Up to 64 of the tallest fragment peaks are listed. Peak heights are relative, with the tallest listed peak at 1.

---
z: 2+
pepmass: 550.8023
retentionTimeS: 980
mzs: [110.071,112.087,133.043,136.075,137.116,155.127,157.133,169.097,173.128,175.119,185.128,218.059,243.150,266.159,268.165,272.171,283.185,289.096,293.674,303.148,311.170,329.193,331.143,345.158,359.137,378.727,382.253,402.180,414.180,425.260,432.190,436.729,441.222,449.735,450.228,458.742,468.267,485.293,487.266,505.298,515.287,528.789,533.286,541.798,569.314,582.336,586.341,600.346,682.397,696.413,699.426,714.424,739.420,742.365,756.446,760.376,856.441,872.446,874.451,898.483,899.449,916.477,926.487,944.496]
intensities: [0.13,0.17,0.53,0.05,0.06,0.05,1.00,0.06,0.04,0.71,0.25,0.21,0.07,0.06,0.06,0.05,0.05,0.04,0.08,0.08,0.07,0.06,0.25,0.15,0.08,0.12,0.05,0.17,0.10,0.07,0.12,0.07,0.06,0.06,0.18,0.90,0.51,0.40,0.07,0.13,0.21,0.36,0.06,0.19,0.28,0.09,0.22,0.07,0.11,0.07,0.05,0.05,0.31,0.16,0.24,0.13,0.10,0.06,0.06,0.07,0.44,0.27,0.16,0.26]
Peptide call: AIC[Carbamidomethyl]GLTPGRR - 99%
PTMs: carbamidomethylation on C3
Molecular formula: C45H81N17O13S
Theoretical neutral mass: 1099.5920 Da
Precursor mass error: -1.8 ppm
Backbone bonds with an ion: 7 of 9
Species: Homo sapiens
Residues the ladder does not order: P7-R9
Labelled peaks:
112.087  R-17 immonium
133.043  C(cam) immonium
157.133  a2
175.119  y1
185.128  b2
218.059  int C[Carbamidomethyl]G
293.674  y5^2
331.143  int IC[Carbamidomethyl]G
345.158  b3
378.727  y7^2
402.180  b4
432.190  int C[Carbamidomethyl]GLT
449.735  y8-18^2
450.228  y8-17^2
458.742  y8^2
468.267  y4-17
485.293  y4
515.287  y9^2
541.798  prec-18^2
569.314  y5-17
586.341  y5
682.397  y6-17
699.426  y6
739.420  y7-17
756.446  y7
899.449  y8-17
916.477  y8
926.487  b9

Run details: The sample under study is from Homo sapiens. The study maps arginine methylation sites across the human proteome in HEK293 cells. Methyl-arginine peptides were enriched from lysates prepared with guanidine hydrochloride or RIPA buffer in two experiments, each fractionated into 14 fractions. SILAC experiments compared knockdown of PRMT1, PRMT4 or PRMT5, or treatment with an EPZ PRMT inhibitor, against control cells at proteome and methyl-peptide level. Sample conditions: strain: HEK293; material: cells; extract: total proteome; method: SILAC labelling; fraction: 08. Proteins were subjected to digestion with trypsin. Note that fragmentation was by HCD.